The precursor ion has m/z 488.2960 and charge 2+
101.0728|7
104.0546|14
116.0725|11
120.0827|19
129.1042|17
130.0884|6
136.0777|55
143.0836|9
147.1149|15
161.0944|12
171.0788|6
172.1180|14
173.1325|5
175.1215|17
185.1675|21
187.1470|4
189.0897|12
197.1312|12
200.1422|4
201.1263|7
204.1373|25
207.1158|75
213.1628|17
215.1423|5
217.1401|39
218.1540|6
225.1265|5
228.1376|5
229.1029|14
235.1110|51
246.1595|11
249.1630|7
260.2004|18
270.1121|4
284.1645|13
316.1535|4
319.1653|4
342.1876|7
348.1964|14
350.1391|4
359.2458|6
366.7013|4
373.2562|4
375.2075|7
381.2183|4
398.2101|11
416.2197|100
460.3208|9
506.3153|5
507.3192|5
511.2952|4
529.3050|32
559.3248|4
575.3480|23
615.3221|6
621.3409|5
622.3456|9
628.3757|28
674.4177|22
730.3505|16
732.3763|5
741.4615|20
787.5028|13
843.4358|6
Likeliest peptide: STLVN[+0.9840]SILK
Match probability: 0.99
Next best: -
Mods: deamidation on N5 | Calculated monoisotopic mass: 974.5648 Da | Matched intensity: 18% | Bond coverage: 6 of 8 | Measured neutral mass: 974.577 Da | Order not fixed by the main ion series: S1-T2, S6-I7
Peak annotations: 147.1149 is y1, 260.2004 is y2, 460.3208 is y4, 575.3480 is y5, 674.4177 is y6, 787.5028 is y7, 189.0897 is b2, 129.1042 is y1-H2O, 130.0884 is y1-NH3, 171.0788 is b2-H2O, 284.1645 is b3-H2O, 161.0944 is a2

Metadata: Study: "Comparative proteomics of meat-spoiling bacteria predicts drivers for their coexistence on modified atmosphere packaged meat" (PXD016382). Digestion enzyme: trypsin. MS/MS on Q Exactive HF-X, fragmentation by HCD.